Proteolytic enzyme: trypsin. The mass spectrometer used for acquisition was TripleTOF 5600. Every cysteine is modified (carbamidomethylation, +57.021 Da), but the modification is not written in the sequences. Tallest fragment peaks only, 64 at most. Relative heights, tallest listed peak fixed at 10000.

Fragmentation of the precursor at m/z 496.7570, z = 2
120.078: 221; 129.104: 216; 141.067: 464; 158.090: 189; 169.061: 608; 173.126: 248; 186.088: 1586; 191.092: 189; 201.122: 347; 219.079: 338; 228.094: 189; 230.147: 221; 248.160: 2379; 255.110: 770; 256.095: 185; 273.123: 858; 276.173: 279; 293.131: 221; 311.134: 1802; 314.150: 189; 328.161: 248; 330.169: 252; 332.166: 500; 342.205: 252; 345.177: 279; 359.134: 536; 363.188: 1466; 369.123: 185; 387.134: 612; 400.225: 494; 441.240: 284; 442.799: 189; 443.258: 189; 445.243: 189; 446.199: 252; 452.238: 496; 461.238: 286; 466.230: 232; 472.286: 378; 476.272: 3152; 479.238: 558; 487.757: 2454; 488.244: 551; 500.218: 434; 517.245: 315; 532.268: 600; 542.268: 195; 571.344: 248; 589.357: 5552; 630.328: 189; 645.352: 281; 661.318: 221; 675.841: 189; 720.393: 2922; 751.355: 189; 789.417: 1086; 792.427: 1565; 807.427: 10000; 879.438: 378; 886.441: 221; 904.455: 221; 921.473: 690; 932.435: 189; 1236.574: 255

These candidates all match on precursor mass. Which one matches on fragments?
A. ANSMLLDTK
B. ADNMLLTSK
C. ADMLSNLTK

Selected: A, ANSMLLDTK. Counting the matched b and y ions gives 12 for A, 2 for B and 3 for C.

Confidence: near certain
Labelled peaks:
129.104 y1-H2O
158.090 a2
169.061 b2-NH3
186.088 b2
219.079 int. SM
230.147 y2-H2O
248.160 y2
255.110 b3-H2O
256.095 b3-NH3
273.123 b3
330.169 int. LDT
332.166 int. SML
342.205 int. LLD
345.177 y3-H2O
363.188 y3
387.134 b4-NH3
452.238 y8-H2O(2+)
461.238 y8(2+)
476.272 y4
487.757 p-H2O(2+)
488.244 p-NH3(2+)
500.218 b5-NH3
517.245 b5
571.344 y5-H2O
589.357 y5
630.328 b6
720.393 y6
789.417 y7-H2O
807.427 y7
904.455 y8-NH3
921.473 y8